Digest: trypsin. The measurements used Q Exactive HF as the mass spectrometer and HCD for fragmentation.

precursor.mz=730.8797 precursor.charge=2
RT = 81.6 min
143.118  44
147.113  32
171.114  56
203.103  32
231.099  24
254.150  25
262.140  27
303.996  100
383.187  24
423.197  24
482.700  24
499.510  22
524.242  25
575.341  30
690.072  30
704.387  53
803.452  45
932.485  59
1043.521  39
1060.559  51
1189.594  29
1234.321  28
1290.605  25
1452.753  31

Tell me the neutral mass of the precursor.
Subtract 1.00728 from the m/z and multiply the result by 2: 1459.745 Da.

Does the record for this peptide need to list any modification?
The answer is no.

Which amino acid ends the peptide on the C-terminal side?
K (lysine).

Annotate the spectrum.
[(932.485, "y8"), (171.114, "b2"), (704.387, "y6"), (1060.559, "y9"), (803.452, "y7"), (143.118, "a2"), (1043.521, "y9-NH3"), (203.103, "int(TE-CO)"), (147.113, "y1"), (575.341, "y5"), (1189.594, "y10"), (262.140, "y2"), (254.150, "b3-H2O"), (231.099, "int(TE)"), (383.187, "b4-H2O")]

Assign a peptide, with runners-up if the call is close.
GLTEQEVESILDK - confident

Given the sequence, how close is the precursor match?
Referenced to the computed m/z of 730.8776, the error is +2.9 ppm.